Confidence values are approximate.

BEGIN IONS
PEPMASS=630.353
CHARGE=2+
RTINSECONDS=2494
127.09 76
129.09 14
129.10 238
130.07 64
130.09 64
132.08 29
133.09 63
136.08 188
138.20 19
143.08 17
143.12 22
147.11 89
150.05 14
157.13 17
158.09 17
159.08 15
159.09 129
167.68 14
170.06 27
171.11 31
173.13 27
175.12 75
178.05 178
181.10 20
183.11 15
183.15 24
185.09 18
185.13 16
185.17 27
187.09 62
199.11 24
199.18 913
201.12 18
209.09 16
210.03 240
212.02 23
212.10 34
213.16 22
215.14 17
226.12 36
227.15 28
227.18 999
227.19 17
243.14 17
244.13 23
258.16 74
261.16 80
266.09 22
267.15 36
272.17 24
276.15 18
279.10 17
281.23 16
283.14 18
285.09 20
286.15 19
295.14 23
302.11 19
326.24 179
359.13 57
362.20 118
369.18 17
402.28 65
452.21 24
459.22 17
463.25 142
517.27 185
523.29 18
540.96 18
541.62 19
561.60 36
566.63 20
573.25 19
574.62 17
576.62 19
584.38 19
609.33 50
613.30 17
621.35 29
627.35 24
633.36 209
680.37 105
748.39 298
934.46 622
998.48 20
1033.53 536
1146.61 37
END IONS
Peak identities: 147.11 y1, 261.16 y2, 362.20 y3, 463.25 y4, 633.36 y6, 748.39 y7, 934.46 y8, 1033.53 y9, 517.27 y9++, 1146.61 y10, 227.18 b2, 326.24 b3, 627.35 b5, 129.10 y1-H2O, 130.09 y1-NH3, 244.13 y2-NH3, 459.22 y8-NH3++, 609.33 b5-H2O, 199.18 a2, 621.35 p-H2O++, 143.12 int. GL-CO, 171.11 int. GL, 185.17 int. LV-CO, 213.16 int. LV, 215.14 int. LT, 258.16 int. VW-CO, 286.15 int. VW, 302.11 int. WD, 359.13 int. WDG, 159.09 imm. W
ID: LLVWDGLTTNK
Posterior probability: 0.99
Backbone bonds with an ion: 9 of 10 | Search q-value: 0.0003 | Organism: Dictyostelium discoideum | Order not shown by the fragments: G6-L7

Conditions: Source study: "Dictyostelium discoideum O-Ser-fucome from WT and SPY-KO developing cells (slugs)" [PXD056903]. Species sampled: Dictyostelium discoideum. Sample details: strain: AX3; genotype: wild type; treatment: immunoprecipitation with anti-O-Ser-fucose antibody; extract: anti-FOS immunoprecipitate. Proteins were subjected to digestion with trypsin. MS instrument: Q Exactive Plus | fragmentation: HCD.